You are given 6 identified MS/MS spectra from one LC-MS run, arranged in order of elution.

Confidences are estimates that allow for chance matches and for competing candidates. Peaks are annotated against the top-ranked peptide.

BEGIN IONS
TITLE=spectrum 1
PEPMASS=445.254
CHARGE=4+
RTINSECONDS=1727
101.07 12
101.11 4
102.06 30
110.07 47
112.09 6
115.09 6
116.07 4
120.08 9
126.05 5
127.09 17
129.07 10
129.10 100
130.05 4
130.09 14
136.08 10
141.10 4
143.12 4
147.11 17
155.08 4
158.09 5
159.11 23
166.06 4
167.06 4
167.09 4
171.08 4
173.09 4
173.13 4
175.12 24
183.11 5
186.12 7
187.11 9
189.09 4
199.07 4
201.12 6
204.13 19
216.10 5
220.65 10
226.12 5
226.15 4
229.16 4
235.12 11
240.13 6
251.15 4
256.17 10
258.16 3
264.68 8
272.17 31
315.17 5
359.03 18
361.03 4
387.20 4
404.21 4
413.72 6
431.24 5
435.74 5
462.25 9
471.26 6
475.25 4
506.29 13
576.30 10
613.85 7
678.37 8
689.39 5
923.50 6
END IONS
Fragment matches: y1 (147.11), y2 (204.13), y3++ (167.09), y4 (404.21), y5 (475.25), y6 (576.30), y7 (689.39), y8++ (413.72), y9 (923.50), y9++ (462.25), y1-H2O (129.10), y1-NH3 (130.09), y2-H2O (186.12), y2-NH3 (187.11), y3-H2O (315.17), immonium K (101.11), immonium E (102.06), immonium H (110.07)
Plausible peptides:
  [Carbamyl]-KKEVAGAKPHITAAEGK	0.99
Molecular formula: C77H132N24O24; Protein's organism: Homo sapiens; Neutral mass: 1776.987 Da; Residues whose order the peaks leave open: K1-K8

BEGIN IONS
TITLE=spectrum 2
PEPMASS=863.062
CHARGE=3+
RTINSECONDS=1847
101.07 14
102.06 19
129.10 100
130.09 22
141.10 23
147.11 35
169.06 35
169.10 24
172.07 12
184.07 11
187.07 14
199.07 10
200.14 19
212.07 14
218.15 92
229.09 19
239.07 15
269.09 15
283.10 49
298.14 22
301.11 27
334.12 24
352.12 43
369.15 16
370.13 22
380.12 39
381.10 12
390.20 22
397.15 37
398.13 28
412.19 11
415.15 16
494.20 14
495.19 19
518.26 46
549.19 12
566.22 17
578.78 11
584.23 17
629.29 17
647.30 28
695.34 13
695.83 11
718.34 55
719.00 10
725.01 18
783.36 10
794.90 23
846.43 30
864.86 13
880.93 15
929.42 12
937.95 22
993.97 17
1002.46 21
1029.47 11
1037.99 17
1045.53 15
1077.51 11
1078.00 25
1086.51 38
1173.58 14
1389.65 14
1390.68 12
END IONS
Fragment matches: y1 (147.11), y2 (218.15), y4 (390.20), y6 (518.26), y7 (647.30), y8 (718.34), y9 (846.43), y11 (1045.53), y12 (1173.58), y14 (1389.65), y16++ (794.90), y18++ (880.93), y19++ (937.95), y20++ (1002.46), y21++ (1037.99), y22++ (1086.51), b2 (187.07), b3 (301.11), b4 (415.15), y1-H2O (129.10), y1-NH3 (130.09), y2-H2O (200.14), y7-H2O (629.29), y12-NH3++ (578.78), y19-NH3++ (929.42), y21-NH3++ (1029.47), y22-H2O++ (1077.51), y22-NH3++ (1078.00), b2-H2O (169.06), b3-H2O (283.10), b4-H2O (397.15), b4-NH3 (398.13), b5-H2O (494.20), b5-NH3 (495.19), b6-NH3 (566.22), a1 (102.06), internal-PA-CO (141.10), internal-PA (169.10), internal-GN (172.07), internal-NN (229.09), internal-PAE (298.14), internal-PAENGD (584.23), immonium Q (101.07)
Plausible peptides:
  EGNNPAENGDAKTDQAQKAEGAGDAK as its M+1 isotope	0.90
Molecular formula: C102H164N34O45; Protein's organism: Homo sapiens; Neutral mass: 2586.164 Da (M+1 peak); Residues whose order the peaks leave open: E1-G2, G9-D10, A11-K12, T13-D14, A16-Q17, G21-A22, G23-D24

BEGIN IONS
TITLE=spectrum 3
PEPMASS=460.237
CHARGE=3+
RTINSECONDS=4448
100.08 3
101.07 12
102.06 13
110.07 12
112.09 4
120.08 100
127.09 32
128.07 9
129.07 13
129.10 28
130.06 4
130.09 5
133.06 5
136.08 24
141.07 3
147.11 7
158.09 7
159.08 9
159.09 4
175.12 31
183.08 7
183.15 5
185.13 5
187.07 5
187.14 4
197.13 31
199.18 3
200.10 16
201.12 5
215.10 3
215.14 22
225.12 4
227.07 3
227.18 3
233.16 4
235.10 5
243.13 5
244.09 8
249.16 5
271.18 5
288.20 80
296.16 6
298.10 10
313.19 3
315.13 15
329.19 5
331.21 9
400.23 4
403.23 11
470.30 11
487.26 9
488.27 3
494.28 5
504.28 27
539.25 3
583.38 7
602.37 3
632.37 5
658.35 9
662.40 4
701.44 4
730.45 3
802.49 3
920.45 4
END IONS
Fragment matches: y1 (175.12), y2 (288.20), y3 (403.23), y4 (504.28), b2 (243.13), y1-NH3 (158.09), y2-NH3 (271.18), y5-NH3 (658.35), y7-NH3 (920.45), b2-H2O (225.12), b3-H2O (296.16), b5-H2O (539.25), a1 (102.06), a2 (215.14), internal-IA (185.13), internal-AQ (200.10), internal-QD (244.09), internal-IAQ (313.19), internal-AQD (315.13), immonium Q (101.07), immonium R-NH3 (112.09), immonium F (120.08)
Plausible peptides:
  EIAQDFK[Carbamyl]TDLR	0.95
  [Carbamyl]-EIAQDFKTDLR	0.05
Positional isomers that this scan does not fully resolve.
Molecular formula: C59H95N17O21; Neutral mass: 1377.689 Da; Residues whose order the peaks leave open: E1-I2, A3-K7

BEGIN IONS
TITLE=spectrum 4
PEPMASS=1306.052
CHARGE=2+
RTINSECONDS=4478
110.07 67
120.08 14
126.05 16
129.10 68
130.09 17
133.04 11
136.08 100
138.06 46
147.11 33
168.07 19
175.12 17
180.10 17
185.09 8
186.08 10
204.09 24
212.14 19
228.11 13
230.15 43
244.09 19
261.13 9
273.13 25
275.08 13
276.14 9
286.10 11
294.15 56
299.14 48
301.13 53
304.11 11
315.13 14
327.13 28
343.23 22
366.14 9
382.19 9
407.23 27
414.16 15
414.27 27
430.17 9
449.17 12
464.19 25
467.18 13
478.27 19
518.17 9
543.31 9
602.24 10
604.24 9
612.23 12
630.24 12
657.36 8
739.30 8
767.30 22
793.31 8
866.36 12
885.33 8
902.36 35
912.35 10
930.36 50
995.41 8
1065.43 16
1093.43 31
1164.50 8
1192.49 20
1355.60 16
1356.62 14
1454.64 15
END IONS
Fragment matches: y1 (147.11), y2 (294.15), y3 (407.23), y4 (478.27), b2 (327.13), b3 (414.16), b5 (630.24), b6 (793.31), b7 (930.36), b8 (1093.43), b9 (1192.49), y1-H2O (129.10), y1-NH3 (130.09), y2-CH4SO (230.15), y2-H2O (276.14), y3-CH4SO (343.23), y4-CH4SO (414.27), y5-CH4SO (543.31), y6-CH4SO (657.36), y13-CH4SO (1355.60), b5-H2O (612.23), b7-H2O (912.35), a2 (299.14), a5 (602.24), a7 (902.36), a8 (1065.43), a9 (1164.50), internal-NE (244.09), internal-LM[Oxidation] (261.13), internal-YH-CO (273.13), internal-C[Carbamidomethyl]N (275.08), internal-SSE-H2O (286.10), internal-YH (301.13), internal-SSE (304.11), internal-NEA (315.13), internal-EYH (430.17), internal-YHY (464.19), internal-YSSE (467.18), immonium H (110.07), immonium F (120.08), immonium C(cam) (133.04), immonium Y (136.08)
Plausible peptides:
  YYSSEYHYVGGFYGGC[Carbamidomethyl]NEALM[Oxidation]K	0.99
Molecular formula: C118H159N27O37S2; Protein's organism: Homo sapiens; Neutral mass: 2610.089 Da; Residues whose order the peaks leave open: S4-E5, G10-E18

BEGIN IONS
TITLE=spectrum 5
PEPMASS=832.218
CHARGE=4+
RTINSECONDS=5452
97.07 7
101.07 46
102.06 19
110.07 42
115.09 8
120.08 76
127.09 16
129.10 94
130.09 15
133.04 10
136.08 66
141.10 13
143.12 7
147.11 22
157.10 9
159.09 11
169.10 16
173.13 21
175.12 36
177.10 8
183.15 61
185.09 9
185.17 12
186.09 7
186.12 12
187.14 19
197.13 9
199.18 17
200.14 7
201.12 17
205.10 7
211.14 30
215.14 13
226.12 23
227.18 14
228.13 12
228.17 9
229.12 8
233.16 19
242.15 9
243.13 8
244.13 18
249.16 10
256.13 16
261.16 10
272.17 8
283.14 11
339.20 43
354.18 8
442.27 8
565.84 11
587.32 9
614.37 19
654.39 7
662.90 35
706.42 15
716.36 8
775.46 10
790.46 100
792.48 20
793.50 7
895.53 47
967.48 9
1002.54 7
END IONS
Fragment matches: y1 (175.12), y2 (272.17), y7 (792.48), y10++ (565.84), y11++ (614.37), y12++ (662.90), y13++ (706.42), y15++ (790.46), y17++ (895.53), b2 (227.18), y7-NH3 (775.46), a2 (199.18), internal-PAS (256.13), internal-GPQ (283.14), internal-PLQ (339.20), internal-PQQ (354.18), immonium Q (101.07), immonium E (102.06)
Plausible peptides:
  ILEGPQQSLSGSPLQPIPASPPPQIPPGLRPR as its M+1 isotope	0.90
Molecular formula: C150H246N42O43; Protein's organism: Homo sapiens; Neutral mass: 3324.843 Da (M+1 peak); Residues whose order the peaks leave open: E3-Q15, P16-I17, P18-A19, P23-I25, P26-R30

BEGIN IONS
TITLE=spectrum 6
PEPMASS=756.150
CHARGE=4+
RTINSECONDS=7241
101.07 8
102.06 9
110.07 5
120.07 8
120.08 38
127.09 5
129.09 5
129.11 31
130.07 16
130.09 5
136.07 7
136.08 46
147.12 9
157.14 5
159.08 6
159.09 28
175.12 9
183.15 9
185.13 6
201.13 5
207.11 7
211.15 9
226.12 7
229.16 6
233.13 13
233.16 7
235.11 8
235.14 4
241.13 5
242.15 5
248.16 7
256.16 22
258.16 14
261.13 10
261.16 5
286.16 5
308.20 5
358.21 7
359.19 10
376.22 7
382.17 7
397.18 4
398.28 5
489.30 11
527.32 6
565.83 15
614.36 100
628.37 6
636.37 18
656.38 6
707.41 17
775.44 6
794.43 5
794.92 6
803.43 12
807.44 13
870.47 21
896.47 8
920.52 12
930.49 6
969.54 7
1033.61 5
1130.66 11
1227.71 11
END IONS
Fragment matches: y2 (248.16), y3 (376.22), y4 (489.30), y5 (636.37), y6 (707.41), y7 (870.47), y8 (969.54), b4 (398.28), b5 (527.32), b6 (628.37), b7 (775.44), b15++ (803.43), b16++ (896.47), y3-H2O (358.21), y3-NH3 (359.19), b15-H2O++ (794.43), b15-NH3++ (794.92), internal-YAF (382.17)
Plausible peptides:
  KGVLETFSGTETNKIWPYVYAFLQTK as its M+1 isotope	0.90
Molecular formula: C143H214N32O40; Protein's organism: Homo sapiens; Neutral mass: 3020.571 Da (M+1 peak); Residues whose order the peaks leave open: K1-L4, S8-I15, P17-Y18, T25-K26

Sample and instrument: Derived from Homo sapiens. The study compares the proteins secreted by human tracheal/bronchial epithelial cells (hBEC) and small airway epithelial cells (hSAEC), with and without RSV infection. It profiles both culture supernatants and isolated exosomes. A workflow set up in telomerase-immortalized cells was then applied to three independently derived primary cultures. The proteins were cleaved with trypsin. Fragment ions were generated by HCD.